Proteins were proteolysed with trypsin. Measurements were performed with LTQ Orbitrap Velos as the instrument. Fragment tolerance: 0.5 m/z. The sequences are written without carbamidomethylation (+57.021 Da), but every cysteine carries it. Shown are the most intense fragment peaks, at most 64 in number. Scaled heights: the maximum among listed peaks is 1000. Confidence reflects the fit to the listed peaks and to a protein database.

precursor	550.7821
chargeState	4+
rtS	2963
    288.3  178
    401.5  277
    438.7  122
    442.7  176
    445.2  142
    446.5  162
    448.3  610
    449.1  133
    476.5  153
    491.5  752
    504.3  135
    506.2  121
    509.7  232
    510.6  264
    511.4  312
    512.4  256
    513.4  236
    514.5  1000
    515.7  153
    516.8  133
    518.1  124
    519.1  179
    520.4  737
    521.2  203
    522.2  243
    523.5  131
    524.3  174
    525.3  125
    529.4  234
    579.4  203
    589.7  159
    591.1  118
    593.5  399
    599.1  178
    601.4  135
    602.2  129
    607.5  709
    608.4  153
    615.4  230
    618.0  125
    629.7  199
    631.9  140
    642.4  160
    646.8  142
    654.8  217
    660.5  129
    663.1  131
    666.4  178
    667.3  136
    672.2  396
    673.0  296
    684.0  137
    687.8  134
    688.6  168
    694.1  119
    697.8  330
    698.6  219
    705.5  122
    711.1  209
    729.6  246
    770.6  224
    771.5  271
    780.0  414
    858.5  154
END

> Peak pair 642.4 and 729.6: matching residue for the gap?
A gap of 87.2 fits serine (S), residue mass 87.0.

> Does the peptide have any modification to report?
None.

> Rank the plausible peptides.
ADKNFRTENHEESIQILR
Confidence in the match: 0.99

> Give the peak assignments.
y2 288.3
y3 401.5
b11+++ 448.3
b12+++ 491.5
y4-H2O 511.4
b13+++ 520.4
y4 529.4
b10++ 607.5
y5 642.4
b11++ 672.2
y6 729.6
b13++ 780.0
y7 858.5

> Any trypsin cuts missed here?
2 missed: after K3 and R6.

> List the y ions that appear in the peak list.
y2, y3, y4, y5, y6 and y7.

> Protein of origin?
Complement component C9 (C9, Q3MHN2), residues 206 to 223.